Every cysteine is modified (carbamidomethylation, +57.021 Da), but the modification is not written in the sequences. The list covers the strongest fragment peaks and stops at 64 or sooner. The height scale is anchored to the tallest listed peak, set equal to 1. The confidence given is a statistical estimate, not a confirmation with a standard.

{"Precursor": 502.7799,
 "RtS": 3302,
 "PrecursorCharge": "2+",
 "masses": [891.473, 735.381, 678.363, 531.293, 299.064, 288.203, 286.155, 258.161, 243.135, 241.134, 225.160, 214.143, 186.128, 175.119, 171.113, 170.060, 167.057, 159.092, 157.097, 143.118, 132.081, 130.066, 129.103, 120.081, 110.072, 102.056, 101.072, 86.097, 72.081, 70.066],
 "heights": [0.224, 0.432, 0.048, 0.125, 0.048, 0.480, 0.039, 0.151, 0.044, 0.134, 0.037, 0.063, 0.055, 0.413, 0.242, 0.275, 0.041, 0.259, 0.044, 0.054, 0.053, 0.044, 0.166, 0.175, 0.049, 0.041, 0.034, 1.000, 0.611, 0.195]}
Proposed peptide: IGVGFAGDLR, 99%
Modified residues: none
Elemental formula: C45H73N13O13
Calculated mass: 1003.5451 Da
Error: +0.2 ppm
Intensity explained: 72%
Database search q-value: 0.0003
What each peak is: y(1) = 175.119 | y(2) = 288.203 | y(5) = 531.293 | y(6) = 678.363 | y(7) = 735.381 | y(9) = 891.473 | b(2) = 171.113 | a(2) = 143.118 | internal GV-CO = 129.103 | internal GV = 157.097 | immonium V = 72.081 | immonium L/I = 86.097 | immonium F = 120.081

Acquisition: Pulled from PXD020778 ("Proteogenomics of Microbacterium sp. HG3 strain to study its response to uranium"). The biological source of the sample is Microbacterium sp. Sample conditions: strain: HG3. Cleaved with trypsin. Mass spectrometer: Q Exactive HF.